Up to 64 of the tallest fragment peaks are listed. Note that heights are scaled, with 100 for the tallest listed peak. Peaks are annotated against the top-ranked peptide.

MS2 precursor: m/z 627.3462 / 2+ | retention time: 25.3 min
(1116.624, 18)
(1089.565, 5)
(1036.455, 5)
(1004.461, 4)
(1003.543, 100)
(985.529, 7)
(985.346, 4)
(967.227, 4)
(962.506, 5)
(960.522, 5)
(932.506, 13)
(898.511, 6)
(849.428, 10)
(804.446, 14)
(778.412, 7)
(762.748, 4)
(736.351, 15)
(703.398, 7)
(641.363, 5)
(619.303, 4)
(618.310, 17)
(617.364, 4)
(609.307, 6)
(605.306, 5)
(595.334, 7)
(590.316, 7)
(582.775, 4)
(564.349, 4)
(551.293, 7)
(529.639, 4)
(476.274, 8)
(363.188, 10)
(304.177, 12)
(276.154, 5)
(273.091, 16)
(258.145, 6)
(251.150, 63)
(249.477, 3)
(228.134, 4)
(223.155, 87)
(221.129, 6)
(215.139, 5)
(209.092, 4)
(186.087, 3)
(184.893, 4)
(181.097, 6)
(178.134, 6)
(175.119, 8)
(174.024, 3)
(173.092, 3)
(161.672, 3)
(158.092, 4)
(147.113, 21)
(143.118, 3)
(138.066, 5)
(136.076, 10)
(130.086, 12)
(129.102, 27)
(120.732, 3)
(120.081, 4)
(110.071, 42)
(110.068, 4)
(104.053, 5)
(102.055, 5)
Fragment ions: immonium E 102.055 | immonium H 110.071 | y1-18 129.102 | y1-17 130.086 | y1 147.113 | internal-TL 215.139 | a2 223.155 | internal-LN 228.134 | b2 251.150 | y2-18 258.145 | y2 276.154 | b3-18 304.177 | y3 363.188 | y4 476.274 | b5 551.293 | y5 590.316 | y6 703.398 | b7 778.412 | y7 804.446 | y8 932.506 | b9-18 960.522 | y9-18 985.529 | y9 1003.543 | b10-18 1089.565 | y10 1116.624
Sequences that fit: {"HIAQTLNLSEK": 0.99}
Chemical formula: C54H92N16O18; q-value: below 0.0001

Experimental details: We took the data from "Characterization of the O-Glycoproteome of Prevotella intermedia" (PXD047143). The sample under study is from Prevotella intermedia ATCC 25611 = DSM 20706. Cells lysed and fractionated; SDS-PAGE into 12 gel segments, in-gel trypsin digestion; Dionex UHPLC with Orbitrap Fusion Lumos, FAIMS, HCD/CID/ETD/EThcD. Sample conditions: strain: ATCC 25611. Proteins were digested with trypsin. Note that the instrument was Orbitrap Fusion Lumos.